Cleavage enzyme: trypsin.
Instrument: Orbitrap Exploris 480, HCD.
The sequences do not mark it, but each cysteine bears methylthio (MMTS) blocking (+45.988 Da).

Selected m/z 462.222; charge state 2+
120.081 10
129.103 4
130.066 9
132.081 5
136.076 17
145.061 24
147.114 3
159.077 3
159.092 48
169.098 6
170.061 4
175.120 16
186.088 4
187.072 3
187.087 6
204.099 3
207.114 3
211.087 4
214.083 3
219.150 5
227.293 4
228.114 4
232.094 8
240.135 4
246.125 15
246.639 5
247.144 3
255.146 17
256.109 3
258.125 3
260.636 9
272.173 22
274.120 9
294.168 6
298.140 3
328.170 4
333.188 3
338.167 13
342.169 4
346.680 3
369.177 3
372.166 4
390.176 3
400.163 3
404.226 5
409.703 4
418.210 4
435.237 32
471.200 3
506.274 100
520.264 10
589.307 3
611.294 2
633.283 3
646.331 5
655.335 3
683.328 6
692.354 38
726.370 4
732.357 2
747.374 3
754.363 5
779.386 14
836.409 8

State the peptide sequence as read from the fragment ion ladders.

The neutral mass of the precursor (m/z 462.222, 2+) is 922.429 Da.

Reading from the C-terminal end, the y series starts at water plus a proton (19.018):
y1 175.120: +156.102 = R
y2 272.173: +97.053 = P
y3 435.237: +163.064 = Y
y4 506.274: +71.037 = A
y5 692.354: +186.080 = W
y6 779.386: +87.032 = S
y7 836.409: +57.023 = G
From the last y ion to the intact peptide (MH+): 87.03 = S

b series | from N-terminus | start H+ (1.007):
b2 145.061: +144.054 = possibly G + S
b3 232.094: +87.033 = S

Peptide matched to the spectrum: SGSWAYPR, computed mass 922.430 Da.

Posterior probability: 99%
Annotated peaks: 136.076 immonium Y, 145.061 b2, 159.092 immonium W, 175.120 y1, 204.099 a3, 214.083 b3-H2O, 232.094 b3, 246.125 internal-SW-CO, 255.146 y2-NH3, 256.109 internal-SW-H2O, 258.125 internal-WA, 272.173 y2, 274.120 internal-SW, 338.167 y5-NH3 2+, 346.680 y5 2+, 400.163 b4-H2O, 409.703 y7-H2O 2+, 418.210 y3-NH3, 435.237 y3, 471.200 b5-H2O, 506.274 y4, 692.354 y5, 779.386 y6, 836.409 y7